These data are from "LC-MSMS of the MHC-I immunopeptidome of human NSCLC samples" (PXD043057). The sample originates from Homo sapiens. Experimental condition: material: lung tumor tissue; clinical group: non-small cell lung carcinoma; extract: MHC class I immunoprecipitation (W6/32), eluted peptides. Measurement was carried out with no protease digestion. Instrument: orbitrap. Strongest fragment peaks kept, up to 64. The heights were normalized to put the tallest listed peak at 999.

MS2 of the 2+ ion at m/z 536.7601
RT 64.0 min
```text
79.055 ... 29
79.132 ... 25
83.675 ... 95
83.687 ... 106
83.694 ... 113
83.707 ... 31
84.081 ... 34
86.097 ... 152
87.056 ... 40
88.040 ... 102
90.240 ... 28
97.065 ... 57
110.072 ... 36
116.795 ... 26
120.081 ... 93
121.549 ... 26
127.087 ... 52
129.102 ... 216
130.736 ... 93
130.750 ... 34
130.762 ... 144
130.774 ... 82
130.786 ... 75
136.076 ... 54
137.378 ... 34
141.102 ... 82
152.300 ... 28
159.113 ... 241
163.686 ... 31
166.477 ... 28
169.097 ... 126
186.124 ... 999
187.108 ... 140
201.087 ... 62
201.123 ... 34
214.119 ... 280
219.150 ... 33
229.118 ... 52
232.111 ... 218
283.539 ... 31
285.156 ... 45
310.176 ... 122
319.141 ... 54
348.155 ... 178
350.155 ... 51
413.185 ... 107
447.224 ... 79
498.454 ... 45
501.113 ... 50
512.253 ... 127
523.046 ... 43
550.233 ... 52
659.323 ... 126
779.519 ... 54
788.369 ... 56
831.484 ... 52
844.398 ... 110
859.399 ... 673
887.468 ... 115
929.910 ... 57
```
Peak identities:
| m/z | ion |
|---|---|
| 84.08 | immonium K-NH3 |
| 87.06 | a1 |
| 120.08 | immonium F |
| 136.08 | immonium Y |
| 186.12 | a2 |
| 201.09 | internal-AE |
| 214.12 | b2 |
| 232.11 | internal-CK |
| 285.16 | b3 |
| 310.18 | y2 |
| 348.16 | internal-AEF |
| 350.16 | internal-FVC |
| 413.19 | y3 |
| 447.22 | internal-VAEF |
| 512.25 | y4 |
| 659.32 | y5 |
| 788.37 | y6 |
| 859.40 | y7 |
First choice: NVAEFVCKY
Confidence in the match: very high, 99%
Modified residues: none | Theoretical neutral mass: 1071.5059 Da | Mass error: -0.3 ppm | Backbone bonds with an ion: 6 of 8 | Source protein: E3 ubiquitin-protein ligase TRIM13 (TRIM13, O60858) | Protein positions: 396-404 | Organism: Homo sapiens | Measured neutral mass: 1071.506 Da